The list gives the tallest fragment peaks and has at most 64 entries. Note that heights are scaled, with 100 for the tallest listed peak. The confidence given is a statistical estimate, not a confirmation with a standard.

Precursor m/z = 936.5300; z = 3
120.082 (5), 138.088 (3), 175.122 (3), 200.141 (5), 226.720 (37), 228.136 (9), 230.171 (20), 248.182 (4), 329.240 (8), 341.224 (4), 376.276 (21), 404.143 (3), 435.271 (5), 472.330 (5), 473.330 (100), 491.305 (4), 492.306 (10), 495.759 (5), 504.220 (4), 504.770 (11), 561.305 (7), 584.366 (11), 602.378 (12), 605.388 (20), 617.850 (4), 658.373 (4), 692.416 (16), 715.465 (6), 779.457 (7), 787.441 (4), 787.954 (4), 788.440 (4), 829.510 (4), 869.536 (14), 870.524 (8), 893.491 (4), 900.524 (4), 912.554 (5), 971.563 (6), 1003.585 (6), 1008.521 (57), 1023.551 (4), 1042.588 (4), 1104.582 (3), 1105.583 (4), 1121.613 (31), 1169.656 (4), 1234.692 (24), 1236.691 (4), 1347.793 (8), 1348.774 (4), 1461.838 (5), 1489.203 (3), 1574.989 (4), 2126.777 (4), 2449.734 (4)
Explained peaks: 376.276 = y1 +K[TMT6plex], 473.330 = y2 +P, 602.378 = y3 +E, 715.465 = y4 +L, 829.510 = y5 +N, 1105.583 = y7 +EM[Oxidation], 787.441 = y11^2, 900.524 = y13^2 +LL, 329.240 = b1 +[TMT6plex]-V, 492.306 = b2 +Y, 605.388 = b3 +L, 692.416 = b4 +S, 779.457 = b5 +S, 893.491 = b6 +N, 1008.521 = b7 +D, 1121.613 = b8 +L, 1234.692 = b9 +L, 1347.793 = b10 +L, 1461.838 = b11 +N, 584.366 = y3-18, 912.554 = y6-64, 1169.656 = y8-64, 1104.582 = b8-17, 200.141 = internal LN-28, 228.136 = internal LN, 341.224 = internal LLN, 404.143 = internal SSND, 504.220 = internal EM[Oxidation]NL, 230.171 = cleaved tag, 787.954 = y11^2 13C, 1348.774 = b10 13C
Likeliest peptide: [TMT6plex]-VYLSSNDLLLNLQEM[Oxidation]NLEPK[TMT6plex]
Confidence: almost certain, 99%
Runners-up: none close
Mods: a TMT 6/10/11-plex tag on the N-terminus, oxidation on M15 and a TMT 6/10/11-plex tag on K20
Calculated mass: 2806.5192 Da
Intensity explained: 72%
Neutral mass: 2806.568 Da
Residues the ladder does not order: L12-Q13, E14-M15

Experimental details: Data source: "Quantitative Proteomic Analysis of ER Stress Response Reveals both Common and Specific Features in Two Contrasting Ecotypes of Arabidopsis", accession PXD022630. Taxonomy: Arabidopsis thaliana. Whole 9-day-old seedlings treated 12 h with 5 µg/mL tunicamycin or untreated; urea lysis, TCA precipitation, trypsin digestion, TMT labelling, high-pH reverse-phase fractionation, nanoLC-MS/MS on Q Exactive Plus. Digestion of the proteins employed trypsin. Fragmented by HCD.